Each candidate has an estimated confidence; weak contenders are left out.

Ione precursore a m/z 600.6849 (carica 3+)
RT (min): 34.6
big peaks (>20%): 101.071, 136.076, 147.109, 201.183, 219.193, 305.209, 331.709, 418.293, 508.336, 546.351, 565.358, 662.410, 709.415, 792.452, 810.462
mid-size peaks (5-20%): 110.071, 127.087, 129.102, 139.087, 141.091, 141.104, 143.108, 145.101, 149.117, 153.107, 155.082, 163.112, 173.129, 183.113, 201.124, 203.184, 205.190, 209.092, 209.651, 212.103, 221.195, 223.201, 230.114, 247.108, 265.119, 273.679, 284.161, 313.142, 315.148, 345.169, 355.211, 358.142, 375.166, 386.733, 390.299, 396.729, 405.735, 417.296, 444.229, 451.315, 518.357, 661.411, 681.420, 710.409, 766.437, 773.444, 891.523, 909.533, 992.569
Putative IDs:
1. [+304.2054]-IQYTVTQPGGK[+304.2054] 99%
Formula: C67[13C]14H134N20[15N]2O23; Calculated monoisotopic mass: 1799.0403 Da; Error: -4.1 ppm; Bonds covered: 9 of 10; Observed mass: 1799.033 Da
Peaks accounted for: 418.293 (b1) | 546.351 (b2) | 662.410 (y4) | 565.358 (y3) | 792.452 (b4-H2O) | 136.076 (imm(Y)) | 709.415 (b3) | 101.071 (imm(Q)) | 810.462 (b4) | 305.209 (cleaved tag) | 331.709 (y4^2) | 508.336 (y2) | 230.114 (int(TQ)) | 451.315 (y1) | 173.129 (int(TV-CO)) | 681.420 (a3) | 247.108 (int(YT-H2O)) | 891.523 (y6) | 155.082 (int(PG)) | 992.569 (b6-H2O) | 390.299 (a1) | 773.444 (y5-NH3) | 201.124 (int(TV)) | 909.533 (b5) | 518.357 (a2) | 127.087 (int(PG-CO)) | 183.113 (int(TV-H2O)) | 212.103 (int(PGG)) | 265.119 (int(YT))

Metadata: The sample derives from Capra hircus. Sample details: strain: Anhui white goat; material: ovary; itraq mix: prepubertal and pubertal ovaries. Peptides were produced with trypsin as the protease. The instrument in this experiment was Q Exactive HF.